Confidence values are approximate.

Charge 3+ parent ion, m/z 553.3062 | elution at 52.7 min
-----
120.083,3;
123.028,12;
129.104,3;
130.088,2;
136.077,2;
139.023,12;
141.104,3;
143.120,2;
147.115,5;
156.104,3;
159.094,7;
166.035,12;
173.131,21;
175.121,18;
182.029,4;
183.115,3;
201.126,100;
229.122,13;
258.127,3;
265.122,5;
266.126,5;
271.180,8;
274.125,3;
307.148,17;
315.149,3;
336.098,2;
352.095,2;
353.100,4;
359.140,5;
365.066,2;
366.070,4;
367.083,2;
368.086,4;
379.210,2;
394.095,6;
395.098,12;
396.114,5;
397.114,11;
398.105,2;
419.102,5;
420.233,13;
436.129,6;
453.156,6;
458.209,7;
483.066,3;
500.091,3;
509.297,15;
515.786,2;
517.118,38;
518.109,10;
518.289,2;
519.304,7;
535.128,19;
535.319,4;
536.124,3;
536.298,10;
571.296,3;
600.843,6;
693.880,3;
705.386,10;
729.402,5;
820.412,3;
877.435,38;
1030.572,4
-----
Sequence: SIAWGIAQELDKAGAK, probable
Modifications: none
Molecular formula: C74H120N20O23
Matched intensity: 30%
Cleavages seen: 5 of 15
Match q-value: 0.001
From protein: Enoyl-[acyl-carrier-protein] reductase [NADH] (fabI, A0A1D2KV25)
Location: 20-35
Taxon: Brochothrix thermosphacta
Measured neutral mass: 1656.897 Da
Residues whose order the peaks leave open: S1-I2, G5-I6, A7-A15
Annotation: 129.104 (y1-H2O) | 130.088 (y1-NH3) | 147.115 (y1) | 159.094 (imm. W) | 173.131 (a2) | 183.115 (b2-H2O) | 201.126 (b2) | 315.149 (internal AWG) | 515.786 (y10 2+) | 600.843 (y12 2+) | 693.880 (y13 2+) | 729.402 (y14 2+) | 1030.572 (y10)
Probably mixed in: DIGDWVIC[Carbamidomethyl]K, 2+, precursor 553.28. Ions: 229.122 (b2) | 307.148 (y2) | 420.233 (y3) | 519.304 (y4) | 705.386 (y5) | 820.412 (y6) | 877.435 (y7)

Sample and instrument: Experimental condition: material: bacterial cells; medium: meat simulation medium; time: exponential growth phase. Digest: trypsin. Instrument = Q Exactive HF-X; fragmentation = HCD.